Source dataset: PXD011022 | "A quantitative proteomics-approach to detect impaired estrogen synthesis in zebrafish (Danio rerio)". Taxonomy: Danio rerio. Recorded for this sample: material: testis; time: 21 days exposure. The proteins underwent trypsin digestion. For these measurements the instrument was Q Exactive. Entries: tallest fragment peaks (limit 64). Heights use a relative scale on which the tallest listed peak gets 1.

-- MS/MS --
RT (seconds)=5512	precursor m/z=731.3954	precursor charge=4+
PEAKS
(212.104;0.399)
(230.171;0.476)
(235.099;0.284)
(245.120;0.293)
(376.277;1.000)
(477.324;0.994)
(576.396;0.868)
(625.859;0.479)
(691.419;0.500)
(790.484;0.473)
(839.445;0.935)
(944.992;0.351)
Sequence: (tmt)-K(tmt)IWC(cam)FGPDGTGPNMLVDVTK(tmt)
Probability correct: 90%
PTMs: a TMT 6/10/11-plex tag on the N-terminus, a TMT 6/10/11-plex tag on K1, carbamidomethylation on C4 and a TMT 6/10/11-plex tag on K20 | Mass error: -7.8 ppm | Share of listed intensity explained: 92% | Backbone bonds with an ion: 8 of 19 | Protein match: Elongation factor 2b (eef2b, Q6P3J5) | Protein positions: 648-667 | Organism: Danio rerio | Neutral mass: 2921.552 Da
Annotation: int. PN (212.104), cleaved tag (230.171), y1 (376.277), y2 (477.324), y3 (576.396), b6^2 (625.859), y4 (691.419), y5 (790.484), b11^2 (839.445), b13^2 (944.992)